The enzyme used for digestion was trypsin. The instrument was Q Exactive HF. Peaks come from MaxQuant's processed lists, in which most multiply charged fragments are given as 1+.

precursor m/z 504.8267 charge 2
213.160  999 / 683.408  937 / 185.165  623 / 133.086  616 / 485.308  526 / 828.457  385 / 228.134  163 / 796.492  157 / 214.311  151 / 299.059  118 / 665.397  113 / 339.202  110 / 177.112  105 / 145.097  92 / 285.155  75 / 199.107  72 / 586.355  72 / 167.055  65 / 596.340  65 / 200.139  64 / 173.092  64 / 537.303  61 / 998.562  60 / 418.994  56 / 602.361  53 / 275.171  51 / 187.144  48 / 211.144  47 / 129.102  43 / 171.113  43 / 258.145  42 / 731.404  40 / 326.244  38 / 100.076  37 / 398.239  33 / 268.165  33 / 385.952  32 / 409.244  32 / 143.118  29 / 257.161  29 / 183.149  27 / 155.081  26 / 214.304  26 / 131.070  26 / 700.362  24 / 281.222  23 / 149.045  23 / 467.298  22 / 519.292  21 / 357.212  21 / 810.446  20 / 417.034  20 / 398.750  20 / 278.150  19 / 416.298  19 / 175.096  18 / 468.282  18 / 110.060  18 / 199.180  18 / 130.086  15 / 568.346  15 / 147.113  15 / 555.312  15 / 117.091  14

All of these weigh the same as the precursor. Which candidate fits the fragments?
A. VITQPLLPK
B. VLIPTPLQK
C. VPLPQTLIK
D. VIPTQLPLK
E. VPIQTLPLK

(B)
Matched b and y ion counts: 4 for A, 9 for B, 1 for C, 4 for D and 1 for E.

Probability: 99%
Fragment annotation:
129.102 y(1)-H2O
130.086 y(1)-NH3
147.113 y(1)
171.113 int. PT-CO
183.149 int. IP-CO
185.165 a(2)
199.107 int. PT
211.144 int. IP
213.160 b(2)
257.161 y(2)-H2O
258.145 y(2)-NH3
275.171 y(2)
326.244 b(3)
339.202 int. PLQ
398.750 y(7)++
409.244 int. IPTP
467.298 y(4)-H2O
468.282 y(4)-NH3
485.308 y(4)
537.303 int. PTPLQ
568.346 y(5)-H2O
586.355 y(5)
665.397 y(6)-H2O
683.408 y(6)
796.492 y(7)